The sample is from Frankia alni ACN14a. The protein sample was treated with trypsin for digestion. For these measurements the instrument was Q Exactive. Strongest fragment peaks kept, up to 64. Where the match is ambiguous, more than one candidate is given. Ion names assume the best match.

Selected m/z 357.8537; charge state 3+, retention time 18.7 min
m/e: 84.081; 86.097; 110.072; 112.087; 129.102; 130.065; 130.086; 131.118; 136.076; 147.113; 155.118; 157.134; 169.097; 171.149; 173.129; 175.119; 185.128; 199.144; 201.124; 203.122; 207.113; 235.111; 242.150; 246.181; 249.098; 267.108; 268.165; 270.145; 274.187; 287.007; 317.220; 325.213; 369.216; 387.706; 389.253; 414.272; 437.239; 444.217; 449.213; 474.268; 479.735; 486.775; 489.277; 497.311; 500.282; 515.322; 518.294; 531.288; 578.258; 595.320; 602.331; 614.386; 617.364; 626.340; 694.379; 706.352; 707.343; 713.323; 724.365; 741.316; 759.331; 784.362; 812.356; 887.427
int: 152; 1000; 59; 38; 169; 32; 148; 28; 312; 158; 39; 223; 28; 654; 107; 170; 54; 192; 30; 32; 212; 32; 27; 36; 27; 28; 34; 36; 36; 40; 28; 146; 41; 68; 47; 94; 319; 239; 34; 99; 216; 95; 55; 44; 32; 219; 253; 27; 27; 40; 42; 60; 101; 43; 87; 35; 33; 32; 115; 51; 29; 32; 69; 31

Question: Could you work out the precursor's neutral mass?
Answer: Applying (m/z − 1.00728) × 3 yields 1070.539 Da.

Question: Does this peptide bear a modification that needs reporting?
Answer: Nope.

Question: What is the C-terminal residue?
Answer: Lysine, K.

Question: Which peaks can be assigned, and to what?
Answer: 84.081 imm(K-NH3); 86.097 imm(L/I); 112.087 imm(R-NH3); 129.102 y1-H2O; 130.086 y1-NH3; 136.076 imm(Y); 147.113 y1; 157.134 a2; 185.128 b2; 444.217 y6^2; 449.213 YER internal; 479.735 y7^2; 578.258 ERYE internal; 595.320 y4; 706.352 y5-H2O; 707.343 y5-NH3; 724.365 y5; 887.427 y6

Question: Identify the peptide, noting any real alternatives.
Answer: LAYERYEK [99%]
Another precursor seems to contribute: VVTPAVK [z=2] - 199.144 b2; 246.181 y2; 317.220 y3; 414.272 y4; 515.322 y5; 614.386 y6